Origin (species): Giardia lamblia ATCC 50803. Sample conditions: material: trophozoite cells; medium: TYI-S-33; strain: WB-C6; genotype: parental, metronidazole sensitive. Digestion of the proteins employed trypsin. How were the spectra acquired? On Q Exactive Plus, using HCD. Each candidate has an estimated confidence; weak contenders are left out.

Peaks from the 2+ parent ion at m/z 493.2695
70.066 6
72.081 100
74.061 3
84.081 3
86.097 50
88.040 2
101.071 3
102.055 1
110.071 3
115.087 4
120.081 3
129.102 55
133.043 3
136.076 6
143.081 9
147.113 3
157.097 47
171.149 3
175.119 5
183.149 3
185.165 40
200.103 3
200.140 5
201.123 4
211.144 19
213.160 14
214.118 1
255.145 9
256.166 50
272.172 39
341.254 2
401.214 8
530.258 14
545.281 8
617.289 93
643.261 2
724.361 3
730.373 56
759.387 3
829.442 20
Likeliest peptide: GVVISEEPR (confident, 99%)
Elemental formula: C42H72N12O15; From protein: Elongation factor 2 (GL50803_0017570, A8BU59); Protein positions: 808-816; Measured neutral mass: 984.524 Da; Residues whose order the peaks leave open: G1-V2
Explained peaks:
- Imm-P, 70.066
- Imm-V, 72.081
- Imm-L/I, 86.097
- Imm-E, 102.055
- a2, 129.102
- b2, 157.097
- y1, 175.119
- int(VI-CO), 185.165
- int(IS), 201.123
- int(VI), 213.160
- y2-NH3, 255.145
- b3, 256.166
- y2, 272.172
- y3, 401.214
- y4, 530.258
- y5, 617.289
- y6, 730.373
- y7, 829.442